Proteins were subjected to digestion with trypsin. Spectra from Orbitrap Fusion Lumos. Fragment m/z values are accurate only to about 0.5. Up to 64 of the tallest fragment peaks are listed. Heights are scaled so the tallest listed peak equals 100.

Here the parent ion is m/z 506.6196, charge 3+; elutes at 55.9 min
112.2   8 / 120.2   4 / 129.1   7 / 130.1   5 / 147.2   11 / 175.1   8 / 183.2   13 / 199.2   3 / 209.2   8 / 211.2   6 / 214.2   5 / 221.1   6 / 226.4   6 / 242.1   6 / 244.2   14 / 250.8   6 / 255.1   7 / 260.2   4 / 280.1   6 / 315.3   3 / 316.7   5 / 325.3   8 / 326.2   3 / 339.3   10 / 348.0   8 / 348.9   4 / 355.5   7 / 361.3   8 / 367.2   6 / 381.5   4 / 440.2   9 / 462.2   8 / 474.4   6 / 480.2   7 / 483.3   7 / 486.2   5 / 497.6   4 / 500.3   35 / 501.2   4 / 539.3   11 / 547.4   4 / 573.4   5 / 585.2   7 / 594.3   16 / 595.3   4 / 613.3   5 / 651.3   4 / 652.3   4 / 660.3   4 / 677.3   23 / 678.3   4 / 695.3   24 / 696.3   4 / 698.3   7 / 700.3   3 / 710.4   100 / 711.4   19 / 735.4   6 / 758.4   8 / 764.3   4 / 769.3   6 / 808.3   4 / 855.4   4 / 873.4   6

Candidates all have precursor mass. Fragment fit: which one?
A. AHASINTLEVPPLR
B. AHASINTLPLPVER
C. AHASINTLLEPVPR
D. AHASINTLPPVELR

The answer is B.

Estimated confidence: near certain, 99%
Explained peaks: y(1) 175.1; b(2) 209.2; b(3) 280.1; b(7)-H2O^2 339.3; b(4) 367.2; b(5)-H2O 462.2; b(5) 480.2; y(4) 500.3; y(4) iso1 501.2; b(6) 594.3; y(5) 613.3; b(7)-H2O 677.3; b(7) 695.3; b(7) iso1 696.3; y(6) 710.4; y(6) iso1 711.4; b(8) 808.3